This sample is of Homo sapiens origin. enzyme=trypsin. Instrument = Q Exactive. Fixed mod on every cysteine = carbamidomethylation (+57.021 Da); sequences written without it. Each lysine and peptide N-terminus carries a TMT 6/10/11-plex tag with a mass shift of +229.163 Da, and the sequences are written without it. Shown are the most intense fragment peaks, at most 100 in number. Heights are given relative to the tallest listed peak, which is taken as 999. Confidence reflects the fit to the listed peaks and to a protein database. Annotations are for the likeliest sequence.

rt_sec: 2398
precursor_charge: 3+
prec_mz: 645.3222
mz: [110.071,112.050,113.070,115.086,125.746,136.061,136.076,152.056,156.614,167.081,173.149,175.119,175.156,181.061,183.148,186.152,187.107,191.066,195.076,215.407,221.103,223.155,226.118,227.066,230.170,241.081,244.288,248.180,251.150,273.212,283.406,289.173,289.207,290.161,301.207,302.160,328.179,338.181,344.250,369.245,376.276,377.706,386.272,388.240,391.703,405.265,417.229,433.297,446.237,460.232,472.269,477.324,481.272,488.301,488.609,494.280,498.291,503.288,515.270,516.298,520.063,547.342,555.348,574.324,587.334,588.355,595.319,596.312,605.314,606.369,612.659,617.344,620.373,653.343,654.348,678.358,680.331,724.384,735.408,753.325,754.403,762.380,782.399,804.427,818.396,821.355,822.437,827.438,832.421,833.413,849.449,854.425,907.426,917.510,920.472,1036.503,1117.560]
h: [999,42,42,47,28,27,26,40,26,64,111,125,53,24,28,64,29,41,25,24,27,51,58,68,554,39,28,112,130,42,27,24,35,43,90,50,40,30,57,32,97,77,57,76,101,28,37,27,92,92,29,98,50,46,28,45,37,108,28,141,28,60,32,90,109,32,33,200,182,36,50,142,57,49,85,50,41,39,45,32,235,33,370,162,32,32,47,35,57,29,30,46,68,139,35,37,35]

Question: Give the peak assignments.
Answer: 376.28 is y1 +K; 477.32 is y2 +T; 606.37 is y3 +E; 735.41 is y4 +E; 301.21 is b1 +A; 388.24 is b2 +S; 516.30 is b3 +Q; 782.40 is b5 +EH; 391.70 is b5^2; 460.23 is b6^2 +H; 588.36 is y3-H2O; 804.43 is y5-H3PO4; 917.51 is y6-H3PO4; 498.29 is b3-H2O; 680.33 is b10-H3PO4^2; 273.21 is a1; 488.30 is a3; 754.40 is a5; 612.66 is prec-H3PO4^3; 110.07 is imm H; 230.17 is cleaved tag

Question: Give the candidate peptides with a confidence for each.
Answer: ASQEHHLS(ph)EETK (0.99)

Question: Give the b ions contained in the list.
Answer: b1, b2, b3, b5 and b6.

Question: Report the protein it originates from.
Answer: Breast cancer type 1 susceptibility protein (BRCA1, P38398), residues 1279 to 1290.

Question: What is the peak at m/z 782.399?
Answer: What appears at m/z 782.399 is b5, namely the first 5 residues (ASQEH), charge 1+.